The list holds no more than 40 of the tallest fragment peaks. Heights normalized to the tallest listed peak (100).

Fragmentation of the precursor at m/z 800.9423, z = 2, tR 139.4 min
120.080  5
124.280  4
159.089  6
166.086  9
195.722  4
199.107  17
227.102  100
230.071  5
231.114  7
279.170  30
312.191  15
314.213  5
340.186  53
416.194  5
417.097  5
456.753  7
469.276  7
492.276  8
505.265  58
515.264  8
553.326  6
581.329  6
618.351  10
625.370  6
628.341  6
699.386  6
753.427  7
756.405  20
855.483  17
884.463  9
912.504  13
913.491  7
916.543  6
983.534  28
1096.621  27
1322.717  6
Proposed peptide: MVGQVLGAVGALPEIF - 99%
PTMs: none; Theoretical neutral mass: 1599.8695 Da; Error: +0.4 ppm; Explained intensity: 78%; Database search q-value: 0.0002; Protein match: Eukaryotic translation initiation factor 2 subunit 3 (EIF2S3, P41091); Taxon: Homo sapiens; Precursor neutral mass: 1599.870 Da; Peptide ends: one end was not made by the enzyme; Residues whose order the peaks leave open: M1-V2, G3-Q4, G7-A8, P13-E14
Peak labels:
120.080  5 = Imm-F
124.280  4 = unassigned
159.089  6 = unassigned
166.086  9 = y1
195.722  4 = unassigned
199.107  17 = int PE-28
227.102  100 = int PE
230.071  5 = unassigned
231.114  7 = b2
279.170  30 = y2
312.191  15 = unassigned
314.213  5 = unassigned
340.186  53 = int LPE
416.194  5 = b4
417.097  5 = unassigned
456.753  7 = unassigned
469.276  7 = unassigned
492.276  8 = unassigned
505.265  58 = y4
515.264  8 = b5
553.326  6 = unassigned
581.329  6 = unassigned
618.351  10 = y5
625.370  6 = unassigned
628.341  6 = b6
699.386  6 = unassigned
753.427  7 = unassigned
756.405  20 = b8
855.483  17 = b9
884.463  9 = unassigned
912.504  13 = b10
913.491  7 = unassigned
916.543  6 = unassigned
983.534  28 = b11
1096.621  27 = b12
1322.717  6 = b14

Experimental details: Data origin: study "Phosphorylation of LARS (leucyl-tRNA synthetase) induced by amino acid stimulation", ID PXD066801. The sample is from Homo sapiens. Conditions of this sample: strain: HEK293T; material: cells; genotype: overexpression of FLAG-tagged LARS; extract: anti-FLAG affinity purification, in-gel digest of LARS band. Enzyme: trypsin. The mass spectrometer was Orbitrap Eclipse.